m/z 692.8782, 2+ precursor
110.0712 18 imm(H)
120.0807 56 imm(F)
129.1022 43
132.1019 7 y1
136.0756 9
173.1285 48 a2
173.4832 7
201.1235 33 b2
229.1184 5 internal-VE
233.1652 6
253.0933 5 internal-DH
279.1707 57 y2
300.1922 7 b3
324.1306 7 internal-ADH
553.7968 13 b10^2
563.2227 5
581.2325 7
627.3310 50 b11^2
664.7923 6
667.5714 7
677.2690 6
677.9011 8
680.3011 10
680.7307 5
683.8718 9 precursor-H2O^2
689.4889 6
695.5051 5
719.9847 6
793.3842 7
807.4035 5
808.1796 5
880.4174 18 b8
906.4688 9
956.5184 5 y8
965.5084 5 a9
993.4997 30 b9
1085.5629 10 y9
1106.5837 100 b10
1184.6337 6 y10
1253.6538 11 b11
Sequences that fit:
- SLVEQADHILFL (0.99)
Modifications: none
Elemental formula: C64H101N15O19
Precursor mass error: +1.5 ppm
Bonds covered: 7 of 11
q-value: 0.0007
Protein: Antigen peptide transporter 1 (TAP1, Q03518)
Protein's organism: Homo sapiens
Precursor neutral mass: 1383.742 Da
Order not fixed by the main ion series: S1-L2, Q5-H8

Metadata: Material from Homo sapiens was analysed. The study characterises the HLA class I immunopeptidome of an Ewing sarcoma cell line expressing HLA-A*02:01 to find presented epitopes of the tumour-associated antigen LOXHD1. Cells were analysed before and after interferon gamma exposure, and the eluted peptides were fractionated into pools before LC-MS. Conditions of this sample: run type: fraction series; strain: SK-N-MC expressing HLA-A*02:01; material: cells; health: Ewing sarcoma; treatment: interferon gamma; dose: 100 IU/mL; time: 24 h; extract: HLA class I peptides (bb7.2 immunoprecipitation); fraction: 5. The peptides went into the measurement without being digested by a protease. The spectra come from Orbitrap Fusion, and fragmentation was by HCD.